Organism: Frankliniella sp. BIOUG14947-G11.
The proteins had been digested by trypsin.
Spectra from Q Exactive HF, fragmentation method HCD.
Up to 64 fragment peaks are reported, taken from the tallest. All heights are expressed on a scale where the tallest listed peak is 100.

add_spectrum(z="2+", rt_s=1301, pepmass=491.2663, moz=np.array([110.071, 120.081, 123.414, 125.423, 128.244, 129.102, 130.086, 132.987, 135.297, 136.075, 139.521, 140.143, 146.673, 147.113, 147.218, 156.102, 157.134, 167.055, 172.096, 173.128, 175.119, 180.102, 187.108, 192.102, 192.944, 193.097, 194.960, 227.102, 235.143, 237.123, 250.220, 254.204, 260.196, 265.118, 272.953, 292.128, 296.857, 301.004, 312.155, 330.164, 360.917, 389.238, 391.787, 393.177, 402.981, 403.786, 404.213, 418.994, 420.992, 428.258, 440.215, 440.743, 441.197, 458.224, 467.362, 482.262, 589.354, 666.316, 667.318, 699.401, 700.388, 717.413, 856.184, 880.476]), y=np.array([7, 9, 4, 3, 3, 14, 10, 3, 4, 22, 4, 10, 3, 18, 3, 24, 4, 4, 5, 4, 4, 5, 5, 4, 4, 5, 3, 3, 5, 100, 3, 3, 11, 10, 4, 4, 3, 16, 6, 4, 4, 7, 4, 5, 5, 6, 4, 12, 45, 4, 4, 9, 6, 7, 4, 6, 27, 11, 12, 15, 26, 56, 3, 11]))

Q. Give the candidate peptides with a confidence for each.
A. TYQK[Lactyl]ELK
Probability correct: 90%

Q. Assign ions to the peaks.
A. {"a2": 237.123, "y5": 717.413, "y4": 589.354, "y5-17": 700.388, "immonium Y": 136.075, "y1": 147.113, "y5-18": 699.401, "y1-18": 129.102, "y2": 260.196, "y6": 880.476, "b2": 265.118, "y1-17": 130.086, "y6^2+": 440.743, "int QK[Lactyl]E": 458.224, "y3": 389.238, "int K[Lactyl]E-18": 312.155, "precursor-18^2+": 482.262, "b3": 393.177, "int QK[Lactyl]E-18": 440.215, "int K[Lactyl]E": 330.164, "int YQ": 292.128}

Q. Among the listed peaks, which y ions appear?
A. y1, y2, y3, y4, y5 and y6.

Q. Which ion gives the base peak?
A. m/z 237.123 is identified as a2, representing the first 2 residues (TY), charge 1+, minus CO.

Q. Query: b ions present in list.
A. b2 and b3.